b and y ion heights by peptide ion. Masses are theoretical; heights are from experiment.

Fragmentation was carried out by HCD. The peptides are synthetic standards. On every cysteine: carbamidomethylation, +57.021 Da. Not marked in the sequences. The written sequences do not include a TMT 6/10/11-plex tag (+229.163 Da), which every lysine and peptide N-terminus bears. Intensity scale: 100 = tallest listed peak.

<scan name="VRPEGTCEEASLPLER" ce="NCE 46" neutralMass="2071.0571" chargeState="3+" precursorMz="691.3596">
<ms2>
  <pt mz="1361.637" y="2" label="y12"/>
  <pt mz="1287.620" y="5" label="b9"/>
  <pt mz="1203.567" y="3" label="y10"/>
  <pt mz="1158.578" y="5" label="b8"/>
  <pt mz="1043.537" y="5" label="y9"/>
  <pt mz="1029.535" y="2" label="b7"/>
  <pt mz="914.494" y="13" label="y8"/>
  <pt mz="869.504" y="3" label="b6"/>
  <pt mz="785.452" y="23" label="y7"/>
  <pt mz="768.457" y="4" label="b5"/>
  <pt mz="714.414" y="11" label="y6"/>
  <pt mz="711.435" y="8" label="b4"/>
  <pt mz="679.832" y="17" label="b10++"/>
  <pt mz="644.314" y="57" label="b9++"/>
  <pt mz="627.382" y="11" label="y5"/>
  <pt mz="579.792" y="40" label="b8++"/>
  <pt mz="515.271" y="18" label="b7++"/>
  <pt mz="514.298" y="47" label="y4"/>
  <pt mz="485.340" y="7" label="b2"/>
  <pt mz="435.256" y="6" label="b6++"/>
  <pt mz="417.246" y="12" label="y3"/>
  <pt mz="384.732" y="3" label="b5++"/>
  <pt mz="356.221" y="13" label="b4++"/>
  <pt mz="329.239" y="22" label="b1"/>
  <pt mz="304.162" y="10" label="y2"/>
  <pt mz="257.653" y="5" label="y4++"/>
  <pt mz="243.174" y="5" label="b2++"/>
  <pt mz="175.119" y="100" label="y1"/>
</ms2>
</scan>

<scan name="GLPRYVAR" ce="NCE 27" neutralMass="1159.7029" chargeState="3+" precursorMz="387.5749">
<ms2>
  <pt mz="508.288" y="79" label="y4"/>
  <pt mz="493.803" y="69" label="b7++"/>
  <pt mz="458.284" y="34" label="b6++"/>
  <pt mz="437.767" y="5" label="y7++"/>
  <pt mz="408.750" y="12" label="b5++"/>
  <pt mz="400.276" y="100" label="b2"/>
  <pt mz="381.224" y="10" label="y6++"/>
  <pt mz="345.224" y="37" label="y3"/>
  <pt mz="327.218" y="50" label="b4++"/>
  <pt mz="287.192" y="19" label="b1"/>
  <pt mz="254.648" y="8" label="y4++"/>
  <pt mz="246.156" y="26" label="y2"/>
  <pt mz="175.119" y="42" label="y1"/>
  <pt mz="173.116" y="2" label="y3++"/>
</ms2>
</scan>

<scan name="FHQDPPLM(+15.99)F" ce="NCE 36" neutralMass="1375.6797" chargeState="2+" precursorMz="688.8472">
<ms2>
  <pt mz="951.489" y="3" label="b6"/>
  <pt mz="854.436" y="8" label="b5"/>
  <pt mz="757.383" y="100" label="b4"/>
  <pt mz="642.356" y="15" label="b3"/>
  <pt mz="620.311" y="11" label="y5"/>
  <pt mz="523.258" y="4" label="y4"/>
  <pt mz="514.298" y="20" label="b2"/>
  <pt mz="476.248" y="6" label="b6++"/>
  <pt mz="427.722" y="32" label="b5++"/>
  <pt mz="379.195" y="55" label="b4++"/>
  <pt mz="377.239" y="9" label="b1"/>
  <pt mz="313.122" y="7" label="y2"/>
  <pt mz="166.086" y="2" label="y1"/>
</ms2>
</scan>

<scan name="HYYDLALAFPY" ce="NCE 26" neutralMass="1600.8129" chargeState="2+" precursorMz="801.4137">
<ms2>
  <pt mz="1323.693" y="72" label="b9"/>
  <pt mz="1176.625" y="64" label="b8"/>
  <pt mz="1105.588" y="24" label="b7"/>
  <pt mz="992.504" y="31" label="b6"/>
  <pt mz="921.467" y="9" label="b5"/>
  <pt mz="808.383" y="9" label="b4"/>
  <pt mz="710.877" y="1" label="b10++"/>
  <pt mz="693.356" y="2" label="b3"/>
  <pt mz="588.816" y="36" label="b8++"/>
  <pt mz="553.298" y="55" label="b7++"/>
  <pt mz="530.292" y="2" label="b2"/>
  <pt mz="496.756" y="77" label="b6++"/>
  <pt mz="461.237" y="14" label="b5++"/>
  <pt mz="426.202" y="18" label="y3"/>
  <pt mz="367.229" y="2" label="b1"/>
  <pt mz="279.134" y="100" label="y2"/>
</ms2>
</scan>

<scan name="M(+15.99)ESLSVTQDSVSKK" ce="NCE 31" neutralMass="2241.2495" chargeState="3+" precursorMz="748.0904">
<ms2>
  <pt mz="1536.900" y="1" label="y10"/>
  <pt mz="1422.698" y="1" label="b11"/>
  <pt mz="1323.630" y="2" label="b10"/>
  <pt mz="1249.752" y="3" label="y7"/>
  <pt mz="1236.598" y="19" label="b9"/>
  <pt mz="1121.693" y="6" label="y6"/>
  <pt mz="1006.666" y="6" label="y5"/>
  <pt mz="993.512" y="4" label="b7"/>
  <pt mz="933.533" y="15" label="y13++"/>
  <pt mz="919.634" y="4" label="y4"/>
  <pt mz="892.465" y="9" label="b6"/>
  <pt mz="869.012" y="16" label="y12++"/>
  <pt mz="825.496" y="8" label="y11++"/>
  <pt mz="820.566" y="17" label="y3"/>
  <pt mz="793.396" y="7" label="b5"/>
  <pt mz="768.953" y="10" label="y10++"/>
  <pt mz="733.534" y="4" label="y2"/>
  <pt mz="725.438" y="7" label="y9++"/>
  <pt mz="706.364" y="6" label="b4"/>
  <pt mz="675.903" y="14" label="y8++"/>
  <pt mz="625.379" y="7" label="y7++"/>
  <pt mz="593.280" y="4" label="b3"/>
  <pt mz="561.350" y="7" label="y6++"/>
  <pt mz="506.248" y="5" label="b2"/>
  <pt mz="503.837" y="100" label="y5++"/>
  <pt mz="460.321" y="6" label="y4++"/>
  <pt mz="410.786" y="11" label="y3++"/>
  <pt mz="377.206" y="5" label="b1"/>
  <pt mz="376.276" y="14" label="y1"/>
  <pt mz="367.270" y="3" label="y2++"/>
</ms2>
</scan>

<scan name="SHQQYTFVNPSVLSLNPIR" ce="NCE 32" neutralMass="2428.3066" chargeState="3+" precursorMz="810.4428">
<ms2>
  <pt mz="1455.832" y="6" label="y13"/>
  <pt mz="1334.669" y="18" label="b9"/>
  <pt mz="1308.763" y="15" label="y12"/>
  <pt mz="1220.626" y="31" label="b8"/>
  <pt mz="1209.695" y="51" label="y11"/>
  <pt mz="1128.105" y="3" label="b18++"/>
  <pt mz="1121.558" y="18" label="b7"/>
  <pt mz="1095.652" y="100" label="y10"/>
  <pt mz="998.599" y="21" label="y9"/>
  <pt mz="974.489" y="13" label="b6"/>
  <pt mz="911.567" y="25" label="y8"/>
  <pt mz="873.442" y="13" label="b5"/>
  <pt mz="812.499" y="48" label="y7"/>
  <pt mz="778.943" y="7" label="y14++"/>
  <pt mz="710.378" y="18" label="b4"/>
  <pt mz="699.415" y="40" label="y6"/>
  <pt mz="667.838" y="24" label="b9++"/>
  <pt mz="612.383" y="9" label="y5"/>
  <pt mz="610.817" y="22" label="b8++"/>
  <pt mz="605.351" y="1" label="y11++"/>
  <pt mz="582.320" y="19" label="b3"/>
  <pt mz="561.282" y="33" label="b7++"/>
  <pt mz="548.330" y="13" label="y10++"/>
  <pt mz="499.299" y="12" label="y4"/>
  <pt mz="487.748" y="63" label="b6++"/>
  <pt mz="454.261" y="16" label="b2"/>
  <pt mz="437.224" y="46" label="b5++"/>
  <pt mz="385.256" y="10" label="y3"/>
  <pt mz="355.693" y="51" label="b4++"/>
  <pt mz="317.202" y="1" label="b1"/>
  <pt mz="291.664" y="9" label="b3++"/>
  <pt mz="288.203" y="3" label="y2"/>
  <pt mz="175.119" y="19" label="y1"/>
</ms2>
</scan>

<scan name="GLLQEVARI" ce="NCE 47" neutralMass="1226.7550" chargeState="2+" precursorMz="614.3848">
<ms2>
  <pt mz="869.529" y="10" label="b6"/>
  <pt mz="828.494" y="10" label="y7"/>
  <pt mz="770.461" y="75" label="b5"/>
  <pt mz="715.410" y="17" label="y6"/>
  <pt mz="641.418" y="76" label="b4"/>
  <pt mz="587.351" y="4" label="y5"/>
  <pt mz="548.837" y="3" label="b8++"/>
  <pt mz="513.360" y="100" label="b3"/>
  <pt mz="458.309" y="21" label="y4"/>
  <pt mz="400.276" y="97" label="b2"/>
  <pt mz="359.240" y="11" label="y3"/>
  <pt mz="288.203" y="12" label="y2"/>
  <pt mz="287.192" y="54" label="b1"/>
  <pt mz="132.102" y="3" label="y1"/>
</ms2>
</scan>

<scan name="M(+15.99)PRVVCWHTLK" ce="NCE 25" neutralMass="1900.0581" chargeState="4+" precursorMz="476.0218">
<ms2>
  <pt mz="656.336" y="17" label="b8++"/>
  <pt mz="590.407" y="100" label="y3"/>
  <pt mz="587.807" y="33" label="b7++"/>
  <pt mz="489.360" y="83" label="y2"/>
  <pt mz="476.610" y="83" label="y9+++"/>
  <pt mz="437.893" y="67" label="b8+++"/>
  <pt mz="376.276" y="67" label="y1"/>
</ms2>
</scan>

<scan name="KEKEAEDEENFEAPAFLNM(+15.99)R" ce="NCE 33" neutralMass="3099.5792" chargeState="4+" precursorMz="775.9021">
<ms2>
  <pt mz="1119.081" y="10" label="b13++"/>
  <pt mz="1083.562" y="17" label="b12++"/>
  <pt mz="1064.519" y="5" label="y9"/>
  <pt mz="1019.041" y="9" label="b11++"/>
  <pt mz="945.507" y="45" label="b10++"/>
  <pt mz="935.477" y="10" label="y8"/>
  <pt mz="888.485" y="18" label="b9++"/>
  <pt mz="864.440" y="39" label="y7"/>
  <pt mz="823.964" y="8" label="b8++"/>
  <pt mz="767.387" y="14" label="y6"/>
  <pt mz="759.443" y="22" label="b7++"/>
  <pt mz="746.390" y="12" label="b13+++"/>
  <pt mz="722.711" y="48" label="b12+++"/>
  <pt mz="701.929" y="5" label="b6++"/>
  <pt mz="696.350" y="16" label="y5"/>
  <pt mz="679.696" y="30" label="b11+++"/>
  <pt mz="637.408" y="3" label="b5++"/>
  <pt mz="630.674" y="100" label="b10+++"/>
  <pt mz="601.889" y="5" label="b4++"/>
  <pt mz="592.659" y="29" label="b9+++"/>
  <pt mz="587.428" y="1" label="b1"/>
  <pt mz="549.645" y="11" label="b8+++"/>
  <pt mz="549.281" y="10" label="y4"/>
  <pt mz="537.368" y="1" label="b3++"/>
  <pt mz="506.631" y="31" label="b7+++"/>
  <pt mz="468.242" y="4" label="y8++"/>
  <pt mz="436.197" y="7" label="y3"/>
  <pt mz="432.723" y="39" label="y7++"/>
  <pt mz="425.274" y="1" label="b5+++"/>
  <pt mz="401.595" y="2" label="b4+++"/>
  <pt mz="358.739" y="1" label="b2++"/>
  <pt mz="348.679" y="1" label="y5++"/>
  <pt mz="322.154" y="1" label="y2"/>
  <pt mz="294.218" y="1" label="b1++"/>
  <pt mz="175.119" y="4" label="y1"/>
</ms2>
</scan>

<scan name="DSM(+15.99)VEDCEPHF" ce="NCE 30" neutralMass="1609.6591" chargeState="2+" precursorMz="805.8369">
<ms2>
  <pt mz="1266.477" y="1" label="y10"/>
  <pt mz="1211.476" y="47" label="b8"/>
  <pt mz="1082.433" y="7" label="b7"/>
  <pt mz="1032.409" y="1" label="y8"/>
  <pt mz="933.341" y="3" label="y7"/>
  <pt mz="922.403" y="22" label="b6"/>
  <pt mz="807.376" y="12" label="b5"/>
  <pt mz="804.298" y="5" label="y6"/>
  <pt mz="723.297" y="29" label="b10++"/>
  <pt mz="689.271" y="17" label="y5"/>
  <pt mz="678.333" y="11" label="b4"/>
  <pt mz="579.265" y="8" label="b3"/>
  <pt mz="529.241" y="3" label="y4"/>
  <pt mz="432.229" y="6" label="b2"/>
  <pt mz="400.198" y="100" label="y3"/>
  <pt mz="345.197" y="18" label="b1"/>
  <pt mz="303.145" y="38" label="y2"/>
</ms2>
</scan>